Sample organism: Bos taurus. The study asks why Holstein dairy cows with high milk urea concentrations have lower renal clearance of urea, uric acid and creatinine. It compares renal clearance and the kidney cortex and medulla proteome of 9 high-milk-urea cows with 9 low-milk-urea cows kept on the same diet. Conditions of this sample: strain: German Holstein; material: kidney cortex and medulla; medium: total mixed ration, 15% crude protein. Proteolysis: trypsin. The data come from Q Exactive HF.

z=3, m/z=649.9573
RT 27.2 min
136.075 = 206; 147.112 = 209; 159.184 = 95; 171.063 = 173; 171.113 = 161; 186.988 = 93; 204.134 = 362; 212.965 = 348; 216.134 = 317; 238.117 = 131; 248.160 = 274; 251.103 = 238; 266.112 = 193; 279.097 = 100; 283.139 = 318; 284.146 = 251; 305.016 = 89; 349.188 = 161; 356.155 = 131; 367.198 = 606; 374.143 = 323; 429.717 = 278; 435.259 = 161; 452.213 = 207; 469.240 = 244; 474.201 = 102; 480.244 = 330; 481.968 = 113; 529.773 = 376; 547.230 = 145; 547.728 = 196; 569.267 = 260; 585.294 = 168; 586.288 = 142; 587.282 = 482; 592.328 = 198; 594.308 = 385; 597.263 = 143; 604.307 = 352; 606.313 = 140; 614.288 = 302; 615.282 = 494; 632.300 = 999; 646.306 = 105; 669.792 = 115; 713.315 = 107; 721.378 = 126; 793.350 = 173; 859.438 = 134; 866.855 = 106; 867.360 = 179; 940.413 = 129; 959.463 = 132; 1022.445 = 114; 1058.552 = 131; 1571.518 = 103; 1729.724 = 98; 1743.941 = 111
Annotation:
ion	m/z
imm(Y)	136.08
y(1)	147.11
b(2)	216.13
y(2)	248.16
y(8)²⁺	429.72
y(9)²⁺	480.24
y(10)²⁺	529.77
y(11)-H2O²⁺	585.29
y(6)	592.33
y(11)²⁺	594.31
y(12)²⁺	669.79
y(13)²⁺	713.32
y(7)	721.38
y(16)²⁺	866.86
y(16)²⁺ iso1	867.36
y(9)	959.46
y(10)	1058.55
Candidate sequences: {"SKGSYSC[Trioxidation]EVTHEGSTVTK": "fairly high, 85%", "anything else": "very low, 15%"}
Matched intensity: 28%
Observed mass: 1946.850 Da
Residues the ladder does not order: S1-K2, G3-Y5, G13-V16